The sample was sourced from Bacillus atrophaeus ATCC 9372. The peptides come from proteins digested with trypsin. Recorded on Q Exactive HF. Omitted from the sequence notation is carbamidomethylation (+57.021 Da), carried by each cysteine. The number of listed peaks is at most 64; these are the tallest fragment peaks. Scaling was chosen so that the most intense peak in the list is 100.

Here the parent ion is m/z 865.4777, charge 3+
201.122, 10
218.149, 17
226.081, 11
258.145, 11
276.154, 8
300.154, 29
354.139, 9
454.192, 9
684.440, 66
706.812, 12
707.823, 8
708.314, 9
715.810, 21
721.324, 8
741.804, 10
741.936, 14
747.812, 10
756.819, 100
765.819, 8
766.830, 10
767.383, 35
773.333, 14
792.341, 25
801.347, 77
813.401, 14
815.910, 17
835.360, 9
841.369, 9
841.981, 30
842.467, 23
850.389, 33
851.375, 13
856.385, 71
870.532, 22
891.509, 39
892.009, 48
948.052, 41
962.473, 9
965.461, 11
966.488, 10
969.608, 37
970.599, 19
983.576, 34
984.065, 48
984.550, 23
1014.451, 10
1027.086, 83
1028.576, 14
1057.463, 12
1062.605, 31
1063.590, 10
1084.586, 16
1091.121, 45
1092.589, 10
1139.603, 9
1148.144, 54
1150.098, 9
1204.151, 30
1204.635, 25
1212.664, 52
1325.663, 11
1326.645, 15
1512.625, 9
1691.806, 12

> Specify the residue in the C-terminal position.
It is arginine (R).

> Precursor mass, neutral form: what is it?
The value is 2593.411 Da, the product of (m/z − 1.00728) and 3.

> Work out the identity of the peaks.
684.44 is y6; 870.53 is y8 +SV; 969.61 is y9 +V; 741.94 is y13^2; 841.98 is y15^2 +AE; 891.51 is y16^2 +V; 948.05 is y17^2 +I; 983.58 is y18^2 +A; 1027.09 is y19^2 +S; 1062.61 is y20^2 +A; 1091.12 is y21^2 +G; 1148.14 is y22^2 +N; 1212.66 is y23^2 +E; 300.15 is b3 +AVE; 813.40 is b9; 1139.60 is y22-17^2; 1204.15 is y23-17^2; 454.19 is b5-17; 966.49 is b11-17; 201.12 is internal VT; 892.01 is y16^2 13C

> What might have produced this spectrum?
AVENGASAIVAERELDVSVPVTIVR
Probability correct: 99%
Runners-up: n/a

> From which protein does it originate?
UDP-N-acetylmuramoyl-L-alanyl-D-glutamate--2,6-diaminopimelate ligase (murE, A0ABN3Z842), residues 57 to 81.

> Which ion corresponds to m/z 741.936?
m/z 741.936 corresponds to y13^2, i.e. the last 13 residues (RELDVSVPVTIVR), charge 2+.